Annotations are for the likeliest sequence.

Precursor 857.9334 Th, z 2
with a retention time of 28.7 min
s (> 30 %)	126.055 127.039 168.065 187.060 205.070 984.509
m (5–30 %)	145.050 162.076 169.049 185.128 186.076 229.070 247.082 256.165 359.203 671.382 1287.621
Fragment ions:
984.509	y9
256.165	b3
185.128	b2
1287.621	y12
671.382	y6
359.203	y3
Peptide call: IAAATSTDPTDLQAPSR
Confidence in the match: 0.90
Could also be: n/a
Theoretical neutral mass: 1713.8533 Da
Mass error: -0.6 ppm
Bonds covered: 6 of 16
Protein match: 3-hydroxybutyryl-CoA dehydrogenase, putative (AFUA_4G04410, Q4W9M5)
Position in protein: 175-191

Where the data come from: The study profiles surface-exposed and secreted proteins of allergenic fungal conidia by trypsin shaving, comparing the Aspergillus fumigatus surface proteome across growth temperatures and germination stages, and extends the comparison to Alternaria alternata, Penicillium rubens and Cladosporium herbarum. Experimental condition: material: resting conidia. Protease: trypsin. MS used: Q Exactive.